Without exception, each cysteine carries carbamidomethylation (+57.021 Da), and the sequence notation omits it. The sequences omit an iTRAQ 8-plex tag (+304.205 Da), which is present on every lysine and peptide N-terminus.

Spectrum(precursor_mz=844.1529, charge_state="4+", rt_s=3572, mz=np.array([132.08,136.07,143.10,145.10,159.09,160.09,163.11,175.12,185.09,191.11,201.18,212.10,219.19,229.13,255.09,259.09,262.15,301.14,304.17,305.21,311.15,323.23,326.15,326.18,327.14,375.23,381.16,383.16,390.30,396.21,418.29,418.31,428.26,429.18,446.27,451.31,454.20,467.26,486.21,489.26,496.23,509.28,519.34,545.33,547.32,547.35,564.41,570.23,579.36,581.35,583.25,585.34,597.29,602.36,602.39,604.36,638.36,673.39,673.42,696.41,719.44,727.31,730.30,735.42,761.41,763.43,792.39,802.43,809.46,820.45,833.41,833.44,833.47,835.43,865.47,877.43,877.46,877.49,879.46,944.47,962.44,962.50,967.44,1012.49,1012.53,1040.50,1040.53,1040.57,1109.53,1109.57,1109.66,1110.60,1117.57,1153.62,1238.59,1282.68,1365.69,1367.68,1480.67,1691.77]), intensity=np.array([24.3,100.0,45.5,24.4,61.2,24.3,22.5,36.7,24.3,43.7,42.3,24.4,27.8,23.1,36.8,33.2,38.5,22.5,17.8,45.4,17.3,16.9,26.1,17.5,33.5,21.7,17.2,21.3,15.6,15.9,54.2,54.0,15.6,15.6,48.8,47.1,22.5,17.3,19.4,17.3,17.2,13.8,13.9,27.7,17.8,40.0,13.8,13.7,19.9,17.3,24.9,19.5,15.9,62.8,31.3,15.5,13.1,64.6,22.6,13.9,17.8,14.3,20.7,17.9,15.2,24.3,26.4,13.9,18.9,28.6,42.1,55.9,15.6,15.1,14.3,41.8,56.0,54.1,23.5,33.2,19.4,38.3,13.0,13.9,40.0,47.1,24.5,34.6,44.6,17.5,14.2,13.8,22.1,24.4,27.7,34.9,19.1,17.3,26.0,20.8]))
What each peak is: 175.12 [y1 +R] | 262.15 [y2 +S] | 375.23 [y3 +L] | 446.27 [y4 +A] | 545.33 [y5 +V] | 602.36 [y6 +G] | 673.39 [y7 +A] | 833.44 [y8 +C] | 418.29 [b1 +I] | 547.35 [b2 +E] | 763.43 [b4 +SE] | 820.45 [b5 +G] | 877.46 [b6 +G] | 1040.53 [b7 +Y] | 1153.62 [b8 +I] | 428.26 [y4-H2O] | 585.34 [y6-NH3] | 944.47 [y9-NH3] | 802.43 [b5-H2O] | 1365.69 [b10-H2O] | 390.30 [a1] | 519.34 [a2] | 735.42 [a4] | 1012.53 [a7] | 583.25 [PNNQE internal] | 136.07 [immonium Y] | 159.09 [immonium W]
What it could be:
  IESEGGYIETWNPNNQEFQCAGVALSR [99%]
Modified residues: only the fixed ones
Molecular formula: C139[13C]7H221N40[15N]O49S
Calculated mass: 3372.5988 Da
Mass error: -4.8 ppm
Matched intensity: 35%
Bonds covered: 15 of 26
Neutral mass: 3372.582 Da

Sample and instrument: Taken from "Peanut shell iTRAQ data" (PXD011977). Species sampled: Arachis hypogaea. The sample: run type: fraction series; material: shell; extract: high-pH reversed-phase peptide fraction; itraq channels: mixed treatment conditions. The enzyme used for digestion was trypsin. Analysis was carried out on TripleTOF 5600.